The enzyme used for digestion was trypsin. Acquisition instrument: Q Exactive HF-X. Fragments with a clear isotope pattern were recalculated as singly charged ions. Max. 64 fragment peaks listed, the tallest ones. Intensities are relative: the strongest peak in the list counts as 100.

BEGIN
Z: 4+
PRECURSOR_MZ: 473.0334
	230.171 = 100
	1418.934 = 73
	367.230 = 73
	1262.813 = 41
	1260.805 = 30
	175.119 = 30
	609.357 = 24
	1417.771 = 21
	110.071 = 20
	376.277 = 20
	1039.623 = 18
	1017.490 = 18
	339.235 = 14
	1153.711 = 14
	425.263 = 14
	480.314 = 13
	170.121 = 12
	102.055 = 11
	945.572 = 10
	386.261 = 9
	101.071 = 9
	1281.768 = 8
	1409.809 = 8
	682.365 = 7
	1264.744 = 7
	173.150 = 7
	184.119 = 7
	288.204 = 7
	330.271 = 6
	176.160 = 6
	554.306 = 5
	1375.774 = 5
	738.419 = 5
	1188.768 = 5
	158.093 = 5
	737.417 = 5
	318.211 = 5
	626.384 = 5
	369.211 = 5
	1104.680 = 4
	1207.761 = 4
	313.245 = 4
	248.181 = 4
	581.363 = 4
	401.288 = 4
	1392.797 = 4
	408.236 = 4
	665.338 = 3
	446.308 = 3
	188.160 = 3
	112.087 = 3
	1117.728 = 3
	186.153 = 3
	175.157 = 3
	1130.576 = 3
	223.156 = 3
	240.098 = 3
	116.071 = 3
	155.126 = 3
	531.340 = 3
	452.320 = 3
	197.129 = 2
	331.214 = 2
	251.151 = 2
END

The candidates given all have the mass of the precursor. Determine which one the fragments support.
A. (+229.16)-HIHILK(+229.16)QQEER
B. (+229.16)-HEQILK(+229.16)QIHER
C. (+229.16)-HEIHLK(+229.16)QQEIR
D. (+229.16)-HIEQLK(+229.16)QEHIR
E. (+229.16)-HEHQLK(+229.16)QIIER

D; (+229.16)-HIEQLK(+229.16)QEHIR. b and y ions with a match: 5 for A, 9 for B, 5 for C, 14 for D and 3 for E.

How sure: 0.99
Annotation: 230.171 (cleaved tag), 367.230 (b1), 175.119 (y1), 609.357 (b3), 110.071 (imm H), 1039.623 (y6), 339.235 (a1), 425.263 (y3), 480.314 (b2), 102.055 (imm E), 101.071 (imm Q), 1409.809 (y9), 682.365 (y5), 184.119 (b1^2+), 288.204 (y2), 554.306 (y4), 158.093 (y1-NH3), 737.417 (b4), 369.211 (b4^2+), 1207.761 (b6), 581.363 (a3), 408.236 (y3-NH3), 665.338 (y5-NH3), 112.087 (imm R-NH3), 452.320 (a2)